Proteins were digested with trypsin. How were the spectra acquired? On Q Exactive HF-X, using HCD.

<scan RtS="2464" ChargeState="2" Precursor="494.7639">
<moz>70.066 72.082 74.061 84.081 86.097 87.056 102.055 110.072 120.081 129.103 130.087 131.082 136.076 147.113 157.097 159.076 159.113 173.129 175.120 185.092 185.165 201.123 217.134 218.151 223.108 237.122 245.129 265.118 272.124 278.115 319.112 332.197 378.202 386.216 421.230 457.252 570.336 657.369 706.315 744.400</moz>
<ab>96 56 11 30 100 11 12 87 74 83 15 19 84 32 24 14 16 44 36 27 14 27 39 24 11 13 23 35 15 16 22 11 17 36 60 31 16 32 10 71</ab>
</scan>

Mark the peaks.
y1+ 175.12, y3+ 386.22, y4+ 457.25, y5+ 570.34, y6+ 657.37, y7+ 744.40, y8++ 421.23, b2+ 245.13, a2+ 217.13, int(PS-CO) 157.10, int(SL-CO) 173.13, int(PS) 185.09, int(SL) 201.12, int(PSS) 272.12, Imm-P 70.07, Imm-L/I 86.10, Imm-N 87.06, Imm-F 120.08

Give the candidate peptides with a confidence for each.
FPSSLAPNR (very strong, 99%)